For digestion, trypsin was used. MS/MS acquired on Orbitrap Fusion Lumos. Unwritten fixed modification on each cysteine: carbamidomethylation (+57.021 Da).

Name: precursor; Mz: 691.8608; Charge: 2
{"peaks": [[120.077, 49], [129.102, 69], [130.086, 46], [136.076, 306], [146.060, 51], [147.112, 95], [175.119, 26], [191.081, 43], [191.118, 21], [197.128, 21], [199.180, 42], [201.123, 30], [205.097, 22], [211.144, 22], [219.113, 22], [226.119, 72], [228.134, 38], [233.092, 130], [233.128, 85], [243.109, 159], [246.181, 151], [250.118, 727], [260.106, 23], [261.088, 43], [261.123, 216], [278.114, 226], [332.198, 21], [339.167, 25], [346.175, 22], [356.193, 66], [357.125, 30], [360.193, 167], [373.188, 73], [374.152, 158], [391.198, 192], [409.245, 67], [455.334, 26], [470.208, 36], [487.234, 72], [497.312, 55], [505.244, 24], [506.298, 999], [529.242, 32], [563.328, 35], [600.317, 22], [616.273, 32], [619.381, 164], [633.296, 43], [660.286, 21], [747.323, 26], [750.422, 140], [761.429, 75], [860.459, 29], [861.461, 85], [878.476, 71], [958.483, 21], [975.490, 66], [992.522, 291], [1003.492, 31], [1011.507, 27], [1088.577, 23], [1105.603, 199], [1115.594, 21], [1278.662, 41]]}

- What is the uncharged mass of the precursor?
  Neutral mass = 2 × (m/z − 1.00728) = 1381.707 Da.

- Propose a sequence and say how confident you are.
  NYLNQMLPYVK
Confidence: 99%

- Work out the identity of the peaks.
  y1-18 at 129.10, y1-17 at 130.09, imm(Y) at 136.08, y1 at 147.11, int(LP) at 211.14, int(LN) at 228.13, int(PY-28) at 233.13, int(NQ) at 243.11, y2 at 246.18, a2 at 250.12, b2-18 at 260.11, b2-17 at 261.09, int(PY) at 261.12, b2 at 278.11, int(LNQ) at 356.19, int(PYV) at 360.19, b3-18 at 373.19, int(NQM) at 374.15, b3 at 391.20, y3 at 409.25, b4-18 at 487.23, b4 at 505.24, y4 at 506.30, b5-17 at 616.27, y5 at 619.38, b5 at 633.30, y6 at 750.42, y7-17 at 861.46, y7 at 878.48, y8-17 at 975.49, y8 at 992.52, y9-17 at 1088.58, y9 at 1105.60

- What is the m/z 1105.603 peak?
  At m/z 1105.603 the ion is y9, which denotes the last 9 residues (LNQMLPYVK), charge 1+.

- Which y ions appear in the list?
  y1, y2, y3, y4, y5, y6, y7, y8 and y9.

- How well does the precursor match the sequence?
  m/z calculated: 691.8605. Resulting error: +0.5 ppm.

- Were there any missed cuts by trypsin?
  Missed sites: 0.